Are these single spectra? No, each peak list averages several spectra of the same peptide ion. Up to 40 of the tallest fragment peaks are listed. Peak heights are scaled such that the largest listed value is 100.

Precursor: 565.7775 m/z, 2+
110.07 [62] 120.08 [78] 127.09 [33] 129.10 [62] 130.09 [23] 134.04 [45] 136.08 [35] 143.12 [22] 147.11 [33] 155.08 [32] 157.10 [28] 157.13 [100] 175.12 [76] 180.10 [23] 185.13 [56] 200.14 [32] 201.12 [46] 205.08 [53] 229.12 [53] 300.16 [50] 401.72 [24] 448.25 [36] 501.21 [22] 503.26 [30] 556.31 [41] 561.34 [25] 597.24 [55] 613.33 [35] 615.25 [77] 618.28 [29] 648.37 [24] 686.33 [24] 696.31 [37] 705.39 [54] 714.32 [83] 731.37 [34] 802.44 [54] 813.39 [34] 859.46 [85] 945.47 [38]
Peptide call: EFSHNVVLAN(deam)
Estimated confidence: very high
Modifications: deamidation on N10
Matched intensity: 35%
Source protein: Aspartate carbamoyltransferase regulatory chain (pyrI, P0A7F3)
Protein positions: 144-153
Taxon: Escherichia coli
Assignments:
110.07 [62][imm H] 120.08 [78][imm F] 127.09 [33][none] 129.10 [62][none] 130.09 [23][none] 134.04 [45][y1] 136.08 [35][none] 143.12 [22][none] 147.11 [33][none] 155.08 [32][none] 157.10 [28][none] 157.13 [100][none] 175.12 [76][none] 180.10 [23][none] 185.13 [56][none] 200.14 [32][none] 201.12 [46][none] 205.08 [53][y2] 229.12 [53][none] 300.16 [50][y3-18] 401.72 [24][none] 448.25 [36][none] 501.21 [22][b4] 503.26 [30][none] 556.31 [41][none] 561.34 [25][none] 597.24 [55][b5-18] 613.33 [35][none] 615.25 [77][b5] 618.28 [29][none] 648.37 [24][none] 686.33 [24][a6] 696.31 [37][b6-18] 705.39 [54][none] 714.32 [83][b6] 731.37 [34][none] 802.44 [54][none] 813.39 [34][b7] 859.46 [85][none] 945.47 [38][none]

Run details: Organism(s): Escherichia coli. Fragmentation was done with HCD.